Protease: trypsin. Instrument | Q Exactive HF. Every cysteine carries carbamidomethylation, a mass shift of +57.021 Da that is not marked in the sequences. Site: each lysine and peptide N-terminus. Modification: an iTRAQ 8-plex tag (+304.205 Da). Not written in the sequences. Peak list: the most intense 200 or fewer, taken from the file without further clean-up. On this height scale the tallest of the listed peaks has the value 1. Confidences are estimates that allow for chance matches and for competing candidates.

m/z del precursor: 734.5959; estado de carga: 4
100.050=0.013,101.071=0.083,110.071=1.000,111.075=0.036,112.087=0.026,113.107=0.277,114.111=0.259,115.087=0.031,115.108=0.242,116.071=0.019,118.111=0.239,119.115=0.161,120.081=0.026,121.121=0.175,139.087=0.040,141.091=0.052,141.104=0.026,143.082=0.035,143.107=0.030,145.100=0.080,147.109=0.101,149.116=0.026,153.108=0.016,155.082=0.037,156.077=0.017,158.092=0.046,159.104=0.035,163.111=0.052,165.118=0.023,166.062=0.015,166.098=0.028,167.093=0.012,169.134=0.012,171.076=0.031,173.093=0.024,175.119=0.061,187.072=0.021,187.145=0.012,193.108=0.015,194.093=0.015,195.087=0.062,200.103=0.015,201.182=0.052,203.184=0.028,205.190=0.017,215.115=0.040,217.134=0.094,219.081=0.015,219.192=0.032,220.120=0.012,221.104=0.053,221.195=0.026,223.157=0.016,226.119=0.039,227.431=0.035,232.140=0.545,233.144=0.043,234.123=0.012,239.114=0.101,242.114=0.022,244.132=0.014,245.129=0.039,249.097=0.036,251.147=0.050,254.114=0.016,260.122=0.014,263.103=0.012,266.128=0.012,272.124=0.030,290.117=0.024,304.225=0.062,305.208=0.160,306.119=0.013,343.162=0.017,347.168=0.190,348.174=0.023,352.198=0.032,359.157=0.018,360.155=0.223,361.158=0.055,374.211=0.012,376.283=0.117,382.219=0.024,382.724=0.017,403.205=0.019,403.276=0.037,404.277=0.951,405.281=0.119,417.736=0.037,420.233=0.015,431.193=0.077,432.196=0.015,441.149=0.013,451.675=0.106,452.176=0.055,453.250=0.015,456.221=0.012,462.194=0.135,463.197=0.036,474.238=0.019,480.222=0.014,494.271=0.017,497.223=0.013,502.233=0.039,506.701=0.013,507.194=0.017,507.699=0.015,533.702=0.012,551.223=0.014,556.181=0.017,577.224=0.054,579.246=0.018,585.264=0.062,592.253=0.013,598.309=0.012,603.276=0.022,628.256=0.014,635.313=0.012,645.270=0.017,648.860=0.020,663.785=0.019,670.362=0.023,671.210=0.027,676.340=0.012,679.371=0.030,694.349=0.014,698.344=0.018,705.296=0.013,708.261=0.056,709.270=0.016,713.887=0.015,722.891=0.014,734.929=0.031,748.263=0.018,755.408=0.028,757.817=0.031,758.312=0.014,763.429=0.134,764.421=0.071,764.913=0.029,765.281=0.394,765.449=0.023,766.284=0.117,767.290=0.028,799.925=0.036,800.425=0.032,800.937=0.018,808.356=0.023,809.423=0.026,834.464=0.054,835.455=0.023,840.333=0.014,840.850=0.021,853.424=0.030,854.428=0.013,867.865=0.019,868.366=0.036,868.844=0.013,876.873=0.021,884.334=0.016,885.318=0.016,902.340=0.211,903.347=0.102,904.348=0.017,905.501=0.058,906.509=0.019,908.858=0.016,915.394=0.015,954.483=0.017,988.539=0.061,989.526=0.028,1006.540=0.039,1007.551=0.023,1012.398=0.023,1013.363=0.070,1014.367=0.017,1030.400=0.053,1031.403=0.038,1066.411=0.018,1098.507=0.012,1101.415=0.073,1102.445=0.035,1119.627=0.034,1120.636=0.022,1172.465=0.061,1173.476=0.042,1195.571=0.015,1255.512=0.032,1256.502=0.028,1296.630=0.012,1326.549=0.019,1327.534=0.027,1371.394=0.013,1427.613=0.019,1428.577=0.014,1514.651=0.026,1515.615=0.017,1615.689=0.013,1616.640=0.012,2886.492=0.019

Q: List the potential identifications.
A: VPFDAATLHTSTAM(+15.99)AAQHGMDDDGR
Posterior probability: 99%

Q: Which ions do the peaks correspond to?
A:
| m/z | ion |
|---|---|
| 175.119 | y1 |
| 232.140 | y2 |
| 347.168 | y3 |
| 462.194 | y4 |
| 577.224 | y5 |
| 708.261 | y6 |
| 765.281 | y7 |
| 902.340 | y8 |
| 451.675 | y8++ |
| 1030.400 | y9 |
| 551.223 | y10++ |
| 1172.465 | y11 |
| 840.333 | y16++ |
| 908.858 | y17++ |
| 404.277 | b1 |
| 763.429 | b4 |
| 834.464 | b5 |
| 905.501 | b6 |
| 1006.540 | b7 |
| 1119.627 | b8 |
| 679.371 | b10++ |
| 722.891 | b11++ |
| 158.092 | y1-NH3 |
| 215.115 | y2-NH3 |
| 748.263 | y7-NH3 |
| 884.334 | y8-H2O |
| 885.318 | y8-NH3 |
| 1012.398 | y9-H2O |
| 1013.363 | y9-NH3 |
| 506.701 | y9-H2O++ |
| 507.194 | y9-NH3++ |
| 1255.512 | y12-CH4SO |
| 1326.549 | y13-CH4SO |
| 876.873 | y17-CH4SO++ |
| 988.539 | b7-H2O |
| 670.362 | b10-H2O++ |
| 713.887 | b11-H2O++ |
| 799.925 | b13-H2O++ |
| 376.283 | a1 |
| 115.087 | int(AA-CO) |
| 143.082 | int(AA) |
| 155.082 | int(AT-H2O) |
| 167.093 | int(HG-CO) |
| 173.093 | int(AT) |
| 187.072 | int(DA) |
| 195.087 | int(HG) |
| 200.103 | int(AQ) |
| 217.134 | int(PF-CO) |
| 219.081 | int(AM(+15.99)) |
| 221.104 | int(HT-H2O) |
| 239.114 | int(HT) |
| 242.114 | int(STA-H2O) |
| 245.129 | int(PF) |
| 260.122 | int(STA) |
| 263.103 | int(FD) |
| 290.117 | int(AM(+15.99)A) |
| 352.198 | int(TLH) |
| 359.157 | int(DAAT) |
| 360.155 | int(PFD) |
| 431.193 | int(PFDA) |
| 603.276 | int(PFDAAT) |
| 101.071 | imm. Q |
| 110.071 | imm. H |
| 112.087 | imm. R-NH3 |
| 113.107 | tag reporter |
| 114.111 | tag reporter |
| 115.108 | tag reporter |
| 118.111 | tag reporter |
| 119.115 | tag reporter |
| 121.121 | tag reporter |
| 111.075 | imm. H M+1 |
| 233.144 | y2 M+1 |
| 348.174 | y3 M+1 |
| 361.158 | int(PFD) M+1 |
| 405.281 | b1 M+1 |
| 432.196 | int(PFDA) M+1 |
| 452.176 | y8++ M+1 |
| 463.197 | y4 M+1 |
| 507.699 | y9-NH3++ M+1 |
| 709.270 | y6 M+1 |
| 766.284 | y7 M+1 |
| 767.290 | y7 M+2 |
| 800.425 | b13-H2O++ M+1 |
| 903.347 | y8 M+1 |
| 904.348 | y8 M+2 |
| 906.509 | b6 M+1 |
| 1007.551 | b7 M+1 |
| 1014.367 | y9-NH3 M+1 |
| 1031.403 | y9 M+1 |
| 1120.636 | b8 M+1 |
| 1173.476 | y11 M+1 |

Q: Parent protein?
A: Gelsolin (GSN, Q3SX14, Bos taurus), residues 369 to 393 (other genes whose proteins hold it: 1).

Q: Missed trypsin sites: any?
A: None.